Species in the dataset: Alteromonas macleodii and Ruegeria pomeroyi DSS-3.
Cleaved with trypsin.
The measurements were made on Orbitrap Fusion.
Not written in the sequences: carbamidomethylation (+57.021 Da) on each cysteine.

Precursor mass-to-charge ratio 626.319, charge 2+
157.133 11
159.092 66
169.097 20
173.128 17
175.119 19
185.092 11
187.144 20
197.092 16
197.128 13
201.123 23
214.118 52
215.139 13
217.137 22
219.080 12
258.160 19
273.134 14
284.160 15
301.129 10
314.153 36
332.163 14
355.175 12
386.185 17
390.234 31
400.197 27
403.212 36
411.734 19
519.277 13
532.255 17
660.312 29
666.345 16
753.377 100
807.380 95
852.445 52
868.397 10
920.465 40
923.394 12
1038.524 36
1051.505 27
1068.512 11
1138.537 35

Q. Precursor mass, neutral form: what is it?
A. Using (m/z − 1.00728) × 2, the mass is 1250.623 Da.

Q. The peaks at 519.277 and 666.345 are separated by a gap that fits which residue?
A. Peak-to-peak difference 147.068; matches phenylalanine (F), residue mass 147.068.

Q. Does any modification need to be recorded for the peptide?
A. No, there is none to report.

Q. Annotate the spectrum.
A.
| m/z | ion |
|---|---|
| 159.092 | imm(W) |
| 197.092 | b(2)-NH3 |
| 214.118 | b(2) |
| 390.234 | y(4) |
| 400.197 | b(3) |
| 519.277 | y(5) |
| 666.345 | y(6) |
| 753.377 | y(7) |
| 852.445 | y(8) |
| 1038.524 | y(9) |

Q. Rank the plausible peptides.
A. VNWVSFESGVK
Estimated probability: 95%
Probably co-isolated: ISMIFQEPMR, charge 2, m/z 626.31; its peaks: y(1) 175.119, b(2) 201.123, b(3) 332.163, y(3) 403.212, y(4) 532.255, y(5) 660.312, y(6) 807.380, y(7) 920.465, y(8) 1051.505, y(9) 1138.537